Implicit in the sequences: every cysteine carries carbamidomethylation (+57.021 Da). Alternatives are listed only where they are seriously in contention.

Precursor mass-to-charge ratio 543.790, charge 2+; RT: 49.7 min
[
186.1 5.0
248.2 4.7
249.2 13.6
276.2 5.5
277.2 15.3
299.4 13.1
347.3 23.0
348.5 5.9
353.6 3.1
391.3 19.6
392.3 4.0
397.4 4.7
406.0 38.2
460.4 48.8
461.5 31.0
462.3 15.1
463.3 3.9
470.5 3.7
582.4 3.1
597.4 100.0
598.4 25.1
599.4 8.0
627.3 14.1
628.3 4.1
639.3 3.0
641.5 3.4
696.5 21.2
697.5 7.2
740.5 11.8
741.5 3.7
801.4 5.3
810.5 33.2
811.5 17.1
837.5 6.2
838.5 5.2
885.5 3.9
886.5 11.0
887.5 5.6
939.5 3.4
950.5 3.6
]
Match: FENVHLATR
Posterior probability: 99%
Molecular formula: C48H75N15O14 | Share of listed intensity explained: 76% | Bond coverage: 7 of 8 | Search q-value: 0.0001
Ion assignments:
[
186.1 5.0 [n/a]
248.2 4.7 [n/a]
249.2 13.6 [a2]
276.2 5.5 [y2]
277.2 15.3 [b2]
299.4 13.1 [y5(2+)]
347.3 23.0 [y3]
348.5 5.9 [n/a]
353.6 3.1 [n/a]
391.3 19.6 [b3]
392.3 4.0 [b3 isotope]
397.4 4.7 [n/a]
406.0 38.2 [y7(2+)]
460.4 48.8 [y4]
461.5 31.0 [n/a]
462.3 15.1 [n/a]
463.3 3.9 [n/a]
470.5 3.7 [y8(2+)]
582.4 3.1 [n/a]
597.4 100.0 [y5]
598.4 25.1 [y5 isotope]
599.4 8.0 [n/a]
627.3 14.1 [b5]
628.3 4.1 [b5 isotope]
639.3 3.0 [n/a]
641.5 3.4 [n/a]
696.5 21.2 [y6]
697.5 7.2 [y6 isotope]
740.5 11.8 [b6]
741.5 3.7 [b6 isotope]
801.4 5.3 [n/a]
810.5 33.2 [y7]
811.5 17.1 [b7]
837.5 6.2 [n/a]
838.5 5.2 [n/a]
885.5 3.9 [n/a]
886.5 11.0 [n/a]
887.5 5.6 [n/a]
939.5 3.4 [y8]
950.5 3.6 [n/a]
]

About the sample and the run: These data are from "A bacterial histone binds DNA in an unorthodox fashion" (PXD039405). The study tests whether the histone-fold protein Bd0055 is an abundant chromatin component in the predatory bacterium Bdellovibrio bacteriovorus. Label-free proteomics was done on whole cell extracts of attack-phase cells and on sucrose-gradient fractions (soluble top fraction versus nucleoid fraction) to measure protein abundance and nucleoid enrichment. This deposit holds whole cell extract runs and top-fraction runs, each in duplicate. Sample conditions: organism: Bdellovibrio bacteriovorus; material: cells; extract: sucrose gradient top fraction (soluble cytosolic proteins); method: LTQ Orbitrap Velos, CID, 120 min stepped gradient. Digestion: trypsin. Note that fragmentation was by CID. Fragment m/z values are accurate only to about 0.5.